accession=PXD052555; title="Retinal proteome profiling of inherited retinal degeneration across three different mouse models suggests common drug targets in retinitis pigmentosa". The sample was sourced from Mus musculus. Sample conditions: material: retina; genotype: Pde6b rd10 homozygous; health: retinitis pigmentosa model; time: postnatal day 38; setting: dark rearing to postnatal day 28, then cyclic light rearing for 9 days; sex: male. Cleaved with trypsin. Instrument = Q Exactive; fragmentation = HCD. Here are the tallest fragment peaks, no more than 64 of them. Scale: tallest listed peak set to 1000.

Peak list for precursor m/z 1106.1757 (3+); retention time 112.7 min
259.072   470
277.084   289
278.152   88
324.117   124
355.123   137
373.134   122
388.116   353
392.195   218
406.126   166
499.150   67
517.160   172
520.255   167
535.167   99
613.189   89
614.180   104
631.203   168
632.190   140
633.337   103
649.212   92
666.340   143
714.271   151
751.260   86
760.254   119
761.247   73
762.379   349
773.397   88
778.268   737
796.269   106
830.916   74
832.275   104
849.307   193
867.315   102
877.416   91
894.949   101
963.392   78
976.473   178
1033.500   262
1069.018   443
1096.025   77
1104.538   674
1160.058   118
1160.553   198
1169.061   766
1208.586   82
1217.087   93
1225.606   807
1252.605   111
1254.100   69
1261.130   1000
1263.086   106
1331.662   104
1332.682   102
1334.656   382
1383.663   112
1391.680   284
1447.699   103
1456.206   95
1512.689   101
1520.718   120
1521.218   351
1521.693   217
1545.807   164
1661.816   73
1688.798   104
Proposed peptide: EM[Oxidation]EENFALEAANYQDTIGRLQDEIQNMK
Estimated probability: 99%
Modifications: oxidation on M2
Theoretical neutral mass: 3315.5024 Da
Organism: Mus musculus
Neutral mass: 3315.505 Da
Annotation: 278.15: y2, 392.20: y3, 520.26: y4, 633.34: y5, 762.38: y6, 877.42: y7, 1331.66: y11, 666.34: y11^2, 1545.81: y13, 773.40: y13^2, 830.92: y14^2, 894.95: y15^2, 976.47: y16^2, 1033.50: y17^2, 1069.02: y18^2, 1104.54: y19^2, 1169.06: y20^2, 1225.61: y21^2, 1261.13: y22^2, 1334.66: y23^2, 1391.68: y24^2, 1456.21: y25^2, 1520.72: y26^2, 277.08: b2, 406.13: b3, 535.17: b4, 649.21: b5, 796.27: b6, 867.32: b7, 1096.03: y19-NH3^2, 1160.06: y20-H2O^2, 1160.55: y20-NH3^2, 1217.09: y21-NH3^2, 1252.61: y22-NH3^2, 1447.70: y25-NH3^2, 259.07: b2-H2O, 388.12: b3-H2O, 517.16: b4-H2O, 631.20: b5-H2O, 632.19: b5-NH3, 778.27: b6-H2O, 849.31: b7-H2O, 355.12: int(EEN-H2O), 373.13: int(EEN), 1521.22: y26^2 M+1